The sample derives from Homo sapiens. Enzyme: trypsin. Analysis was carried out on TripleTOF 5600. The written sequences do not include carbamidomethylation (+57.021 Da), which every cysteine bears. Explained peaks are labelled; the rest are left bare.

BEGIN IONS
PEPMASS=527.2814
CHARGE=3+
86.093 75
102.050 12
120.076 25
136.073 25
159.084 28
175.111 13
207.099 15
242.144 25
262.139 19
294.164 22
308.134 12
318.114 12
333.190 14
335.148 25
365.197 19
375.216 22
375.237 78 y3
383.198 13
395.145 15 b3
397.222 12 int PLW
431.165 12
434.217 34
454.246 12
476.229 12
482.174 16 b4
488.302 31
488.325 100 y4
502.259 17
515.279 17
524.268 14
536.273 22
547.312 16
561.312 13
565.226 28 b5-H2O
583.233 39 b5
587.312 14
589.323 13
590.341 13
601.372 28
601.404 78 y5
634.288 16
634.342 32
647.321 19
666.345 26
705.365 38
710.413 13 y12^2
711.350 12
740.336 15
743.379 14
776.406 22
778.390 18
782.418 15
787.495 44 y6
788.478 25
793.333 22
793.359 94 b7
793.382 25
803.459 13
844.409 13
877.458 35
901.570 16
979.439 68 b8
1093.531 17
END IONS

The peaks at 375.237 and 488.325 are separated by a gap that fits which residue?
gap=113.088; residue=leucine or isoleucine (L/I); residue mass=113.084

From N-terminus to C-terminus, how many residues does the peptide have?
It has 13 residues.

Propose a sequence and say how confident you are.
1. CPHSTPLWLLLSR - 99%

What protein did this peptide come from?
Pre-mRNA-processing factor 6 (PRPF6, O94906), residues 739 to 751.

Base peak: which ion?
m/z 488.325 = y4; the last 4 residues (LLSR), charge 1+.

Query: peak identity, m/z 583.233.
What appears at m/z 583.233 is b5, namely the first 5 residues (CPHST), charge 1+.